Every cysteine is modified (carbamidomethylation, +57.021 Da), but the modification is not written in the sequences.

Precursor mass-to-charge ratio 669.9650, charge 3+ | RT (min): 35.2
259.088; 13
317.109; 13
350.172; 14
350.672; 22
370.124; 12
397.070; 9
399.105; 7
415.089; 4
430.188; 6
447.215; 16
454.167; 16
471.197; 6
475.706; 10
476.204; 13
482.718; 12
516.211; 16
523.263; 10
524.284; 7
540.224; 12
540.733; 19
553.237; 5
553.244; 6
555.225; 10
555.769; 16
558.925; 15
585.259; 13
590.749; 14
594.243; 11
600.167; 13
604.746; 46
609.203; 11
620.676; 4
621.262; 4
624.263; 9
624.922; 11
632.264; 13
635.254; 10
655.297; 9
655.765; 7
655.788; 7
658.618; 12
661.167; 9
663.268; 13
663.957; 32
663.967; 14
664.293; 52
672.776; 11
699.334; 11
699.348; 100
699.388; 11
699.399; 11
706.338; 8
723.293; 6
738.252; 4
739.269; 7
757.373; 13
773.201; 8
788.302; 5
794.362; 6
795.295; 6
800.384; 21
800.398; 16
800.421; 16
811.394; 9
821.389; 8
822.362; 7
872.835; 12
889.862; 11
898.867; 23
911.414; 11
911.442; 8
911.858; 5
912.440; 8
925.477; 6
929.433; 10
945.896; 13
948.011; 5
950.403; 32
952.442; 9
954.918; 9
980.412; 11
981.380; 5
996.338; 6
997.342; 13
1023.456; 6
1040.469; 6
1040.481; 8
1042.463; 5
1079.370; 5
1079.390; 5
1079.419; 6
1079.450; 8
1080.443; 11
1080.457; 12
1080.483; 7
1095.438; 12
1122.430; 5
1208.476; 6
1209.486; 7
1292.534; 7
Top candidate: VIY(ph)HLDEEETPY(ph)LVK
Assignment confidence: probable
PTMs: phosphorylation on Y3 and phosphorylation on Y12 | Elemental formula: C86H132N18O33P2 | Intensity explained: 38% | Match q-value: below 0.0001 | Protein: Segment polarity protein dishevelled homolog DVL-2 (DVL2, O14641) | Protein positions: 16-30 | Species: Homo sapiens | Precursor neutral mass: 2006.873 Da | Order not shown by the fragments: I2-L5, D6-E7, P11-K15
Fragment assignments:
699.348	y5+
664.293	precursor-NH3+++
604.746	b9++
950.403	b7+
663.957	precursor-H2O+++
800.398	y6+
350.172	y5++
945.896	y14-H2O++
585.259	y4-NH3+
540.224	b8++
872.835	b13-H2O++
911.414	y7-H2O+
889.862	y13-NH3++
609.203	internal Y(ph)HLD
475.706	b7++
555.225	internal TPY(ph)L
929.433	y7+
954.918	y14++
706.338	b5+
1079.450	b8+
1209.486	b9+ M+1
553.244	internal PY(ph)LV
1040.469	y8-H2O+
1208.476	b9+

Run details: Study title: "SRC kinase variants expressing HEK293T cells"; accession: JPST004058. Origin (species): Homo sapiens. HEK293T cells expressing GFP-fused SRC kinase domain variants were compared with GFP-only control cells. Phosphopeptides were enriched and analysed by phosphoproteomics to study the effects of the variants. Sample details: strain: HEK293T; material: cell lysate; extract: TiO2 phosphopeptide enrichment. Cleaved with trypsin.